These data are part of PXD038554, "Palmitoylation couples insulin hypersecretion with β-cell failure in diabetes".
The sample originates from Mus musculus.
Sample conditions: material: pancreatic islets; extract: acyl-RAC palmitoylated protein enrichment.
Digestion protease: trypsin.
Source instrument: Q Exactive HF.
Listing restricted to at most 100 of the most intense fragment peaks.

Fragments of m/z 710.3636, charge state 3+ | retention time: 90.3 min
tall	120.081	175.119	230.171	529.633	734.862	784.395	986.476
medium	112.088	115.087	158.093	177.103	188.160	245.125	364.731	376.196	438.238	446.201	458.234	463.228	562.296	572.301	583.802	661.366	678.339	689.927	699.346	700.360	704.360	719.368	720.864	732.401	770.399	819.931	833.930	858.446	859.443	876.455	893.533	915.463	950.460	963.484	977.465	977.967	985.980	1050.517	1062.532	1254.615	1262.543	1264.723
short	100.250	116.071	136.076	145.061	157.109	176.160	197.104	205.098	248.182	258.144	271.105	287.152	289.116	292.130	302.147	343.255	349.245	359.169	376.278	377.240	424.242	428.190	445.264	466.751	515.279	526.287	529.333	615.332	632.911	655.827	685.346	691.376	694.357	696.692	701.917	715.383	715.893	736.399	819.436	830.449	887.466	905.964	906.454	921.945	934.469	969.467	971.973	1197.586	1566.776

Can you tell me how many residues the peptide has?
Length: 22 residues.

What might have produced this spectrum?
[TMT6plex]-GGGGGGFRGFSSGSAVVSGGSR
Match confidence: 0.99

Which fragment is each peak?
m/z 112.09: imm(R-NH3)
m/z 120.08: imm(F)
m/z 145.06: int SG
m/z 157.11: y1-H2O
m/z 158.09: y1-NH3
m/z 175.12: y1
m/z 177.10: int GF-CO
m/z 205.10: int GF
m/z 230.17: cleaved tag
m/z 245.13: y2-NH3
m/z 258.14: int SAV
m/z 289.12: int SGGS
m/z 292.13: int GFS
m/z 302.15: y3-NH3
m/z 359.17: y4-NH3
m/z 376.20: y4
m/z 438.24: b8(2+)
m/z 446.20: y5-NH3
m/z 458.23: b9-NH3(2+)
m/z 463.23: y5
m/z 466.75: b9(2+)
m/z 515.28: b5
m/z 562.30: y6
m/z 572.30: b6
m/z 583.80: b11(2+)
m/z 655.83: b13(2+)
m/z 661.37: y7
m/z 691.38: a7
m/z 699.35: b14(2+)
m/z 704.36: p-H2O(3+)
m/z 715.38: y8-NH3
m/z 719.37: b7
m/z 732.40: y8
m/z 734.86: b15(2+)
m/z 770.40: y16-H2O(2+)
m/z 784.40: b16(2+)
m/z 819.44: y9
m/z 833.93: b17(2+)
m/z 858.45: b8-NH3
m/z 876.46: y10
m/z 905.96: b19(2+)
m/z 915.46: b9-NH3
m/z 921.95: y21(2+)
m/z 934.47: b20(2+)
m/z 963.48: y11
m/z 969.47: b21-NH3(2+)
m/z 1050.52: y12
m/z 1062.53: b10-NH3
m/z 1197.59: y13
m/z 1254.62: y14

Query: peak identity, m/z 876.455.
The ion observed at m/z 876.455 is y10. It represents the last 10 residues (GSAVVSGGSR), charge 1+.

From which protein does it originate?
Keratin, type II cytoskeletal 2 epidermal (Krt2, Q3TTY5), residues 15 to 36 (other genes whose proteins hold it: 1).

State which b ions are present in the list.
b5, b6, b7, b8, b9, b11, b13, b14, b15, b16, b17, b19 and b20.